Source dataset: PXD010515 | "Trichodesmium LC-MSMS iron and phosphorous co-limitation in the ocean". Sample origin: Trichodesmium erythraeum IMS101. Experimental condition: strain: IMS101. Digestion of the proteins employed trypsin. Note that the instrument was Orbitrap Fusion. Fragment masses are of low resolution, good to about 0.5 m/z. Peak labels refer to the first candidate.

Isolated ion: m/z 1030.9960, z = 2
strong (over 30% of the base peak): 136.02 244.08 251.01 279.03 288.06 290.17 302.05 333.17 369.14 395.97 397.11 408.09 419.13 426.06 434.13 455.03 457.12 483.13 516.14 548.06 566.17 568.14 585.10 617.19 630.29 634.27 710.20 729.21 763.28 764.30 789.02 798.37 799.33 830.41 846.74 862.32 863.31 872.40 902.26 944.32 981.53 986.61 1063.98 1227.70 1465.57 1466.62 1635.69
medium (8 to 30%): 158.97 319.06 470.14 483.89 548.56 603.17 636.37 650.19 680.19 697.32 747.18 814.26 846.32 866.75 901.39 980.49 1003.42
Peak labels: y2 +WK = 333.17, y3 +T = 434.13, y5 +SI = 634.27, y6 +E = 763.28, y7 +V = 862.32, y13 = 1465.57, y15 +GI = 1635.69, b2 +DY = 279.03, b3 +F = 426.06, b4 +G = 483.13, b6 +IT = 697.32, b7 +T = 798.37, b3-H2O = 408.09, b6-NH3 = 680.19, a2 = 251.01, a5 = 568.14, Y immonium = 136.02, W immonium = 158.97, y6 13C = 764.30, y7 13C = 863.31, y13 13C = 1466.62
Possible sequences:
1. DYFGITTDNATVESITWK, probability 0.99
PTMs: none | Chemical formula: C93H137N21O32 | Precursor error: +1.7 ppm | Matched intensity: 43% | Bonds covered: 11 of 17 | Protein: Lysozyme (Tery_4180, Q10X39) | Measured neutral mass: 2059.977 Da | Order not shown by the fragments: D1-Y2, D8-T11, S14-I15, W17-K18